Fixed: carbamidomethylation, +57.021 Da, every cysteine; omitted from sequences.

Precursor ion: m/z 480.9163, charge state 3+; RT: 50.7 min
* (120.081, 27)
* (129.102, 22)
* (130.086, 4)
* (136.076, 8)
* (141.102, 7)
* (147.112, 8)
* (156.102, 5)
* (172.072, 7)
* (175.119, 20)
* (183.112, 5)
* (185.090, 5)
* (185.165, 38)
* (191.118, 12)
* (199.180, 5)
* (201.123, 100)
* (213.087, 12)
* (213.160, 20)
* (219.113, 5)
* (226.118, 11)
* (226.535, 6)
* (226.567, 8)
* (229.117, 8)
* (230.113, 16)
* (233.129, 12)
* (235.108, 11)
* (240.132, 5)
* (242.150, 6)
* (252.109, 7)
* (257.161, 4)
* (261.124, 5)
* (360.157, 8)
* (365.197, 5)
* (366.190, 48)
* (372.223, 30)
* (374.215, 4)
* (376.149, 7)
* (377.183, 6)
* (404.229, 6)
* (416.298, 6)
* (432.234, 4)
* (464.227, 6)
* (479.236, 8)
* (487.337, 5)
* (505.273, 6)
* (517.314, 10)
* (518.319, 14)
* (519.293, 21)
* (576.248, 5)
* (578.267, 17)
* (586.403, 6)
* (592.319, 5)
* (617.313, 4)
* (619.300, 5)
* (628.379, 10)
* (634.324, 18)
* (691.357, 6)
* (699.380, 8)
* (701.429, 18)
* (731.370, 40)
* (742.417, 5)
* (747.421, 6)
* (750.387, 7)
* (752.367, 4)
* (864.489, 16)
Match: INHNLSALNAW(+31.99)R [uncertain, 40%]
What each peak is: [(175.119, "y1+"), (365.197, "b3+"), (432.234, "b8++"), (464.227, "y3+"), (479.236, "b4+"), (578.267, "y4+"), (592.319, "b5+"), (691.357, "y5+"), (750.387, "b7+")]

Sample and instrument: The material is from Fervidobacterium pennivorans DSM 9078. Conditions of this sample: strain: DSM 9078; genome: CP003260. For digestion, trypsin was used. Acquisition instrument: Orbitrap Exploris 480.